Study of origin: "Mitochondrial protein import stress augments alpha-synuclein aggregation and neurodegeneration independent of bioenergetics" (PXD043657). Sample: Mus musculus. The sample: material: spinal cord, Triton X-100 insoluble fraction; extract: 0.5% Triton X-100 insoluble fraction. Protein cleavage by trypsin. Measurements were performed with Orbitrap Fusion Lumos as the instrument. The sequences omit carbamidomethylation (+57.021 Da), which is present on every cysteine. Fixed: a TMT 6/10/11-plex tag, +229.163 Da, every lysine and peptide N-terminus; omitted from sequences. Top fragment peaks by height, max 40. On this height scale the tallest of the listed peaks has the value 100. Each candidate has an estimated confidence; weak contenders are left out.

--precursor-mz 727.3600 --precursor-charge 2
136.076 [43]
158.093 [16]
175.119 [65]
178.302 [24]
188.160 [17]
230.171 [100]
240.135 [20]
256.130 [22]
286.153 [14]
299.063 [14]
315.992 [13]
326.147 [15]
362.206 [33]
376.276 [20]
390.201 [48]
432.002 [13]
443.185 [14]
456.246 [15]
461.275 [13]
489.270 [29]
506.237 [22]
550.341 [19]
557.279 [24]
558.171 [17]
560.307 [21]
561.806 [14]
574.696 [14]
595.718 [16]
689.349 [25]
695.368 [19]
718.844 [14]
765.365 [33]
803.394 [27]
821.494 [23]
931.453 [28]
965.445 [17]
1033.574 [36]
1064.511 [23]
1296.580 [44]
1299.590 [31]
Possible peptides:
1. CVAENQYGQR	near certain
Modifications: only the fixed ones
Elemental formula: C57[13C]4H97N18[15N]O20S
Theoretical neutral mass: 1452.6983 Da
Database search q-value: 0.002
Protein match: Myelin-associated glycoprotein (Mag, P20917)
Residues: 392-401
Species: Mus musculus
Residues the ladder does not order: Y7-Q9
Peaks accounted for:
136.076 [43] (immonium Y)
158.093 [16] (y1-NH3)
175.119 [65] (y1)
178.302 [24] (unknown)
188.160 [17] (unknown)
230.171 [100] (whole tag)
240.135 [20] (unknown)
256.130 [22] (unknown)
286.153 [14] (y2-NH3)
299.063 [14] (unknown)
315.992 [13] (unknown)
326.147 [15] (unknown)
362.206 [33] (a1)
376.276 [20] (unknown)
390.201 [48] (b1)
432.002 [13] (unknown)
443.185 [14] (unknown)
456.246 [15] (unknown)
461.275 [13] (a2)
489.270 [29] (b2)
506.237 [22] (y4-NH3)
550.341 [19] (unknown)
557.279 [24] (unknown)
558.171 [17] (unknown)
560.307 [21] (b3)
561.806 [14] (unknown)
574.696 [14] (unknown)
595.718 [16] (unknown)
689.349 [25] (b4)
695.368 [19] (unknown)
718.844 [14] (parent-NH3++)
765.365 [33] (y6)
803.394 [27] (b5)
821.494 [23] (unknown)
931.453 [28] (b6)
965.445 [17] (y8)
1033.574 [36] (unknown)
1064.511 [23] (y9)
1296.580 [44] (unknown)
1299.590 [31] (unknown)